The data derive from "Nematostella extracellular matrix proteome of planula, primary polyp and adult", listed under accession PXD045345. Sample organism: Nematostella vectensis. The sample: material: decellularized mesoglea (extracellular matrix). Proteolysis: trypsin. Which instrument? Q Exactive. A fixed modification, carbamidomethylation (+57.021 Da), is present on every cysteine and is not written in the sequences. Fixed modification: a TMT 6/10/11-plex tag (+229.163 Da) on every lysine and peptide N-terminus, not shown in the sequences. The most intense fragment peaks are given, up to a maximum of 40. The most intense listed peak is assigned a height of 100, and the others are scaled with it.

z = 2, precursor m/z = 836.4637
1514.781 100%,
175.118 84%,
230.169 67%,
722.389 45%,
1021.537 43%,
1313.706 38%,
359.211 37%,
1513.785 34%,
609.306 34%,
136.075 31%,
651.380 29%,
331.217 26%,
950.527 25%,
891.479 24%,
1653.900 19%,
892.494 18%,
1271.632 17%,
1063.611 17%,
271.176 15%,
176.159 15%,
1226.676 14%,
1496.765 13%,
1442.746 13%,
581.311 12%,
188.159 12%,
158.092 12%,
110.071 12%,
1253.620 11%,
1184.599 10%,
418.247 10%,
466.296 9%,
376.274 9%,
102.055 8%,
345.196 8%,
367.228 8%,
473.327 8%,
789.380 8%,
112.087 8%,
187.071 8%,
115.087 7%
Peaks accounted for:
175.12 → y1 +R
651.38 → y5
950.53 → y8 +LGE
1063.61 → y9 +L
1226.68 → y10 +Y
1313.71 → y11 +S
359.21 → b1 +E
609.31 → b3 +SY
722.39 → b4 +L
892.49 → b6 +LG
1021.54 → b7 +E
1184.60 → b8 +Y
1271.63 → b9 +S
158.09 → y1-NH3
271.18 → y2-NH3
1253.62 → b9-H2O
331.22 → a1
418.25 → a2
581.31 → a3
187.07 → int GE
102.06 → Imm-E
112.09 → Imm-R-NH3
136.08 → Imm-Y
230.17 → intact tag
ID: ESYLLGEYSLLR
Conf.: firm, 99%
Alternative assignments: none in contention
Mods: only the fixed ones; Calculated monoisotopic mass: 1670.9082 Da; Precursor error: +2.8 ppm; Share of listed intensity explained: 67%; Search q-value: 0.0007; Source protein: phosphatidylinositol 3-kinase (NEMVEDRAFT_v1g242402, A7S2J3); Taxon: Nematostella vectensis; Residues whose order the peaks leave open: L5-G6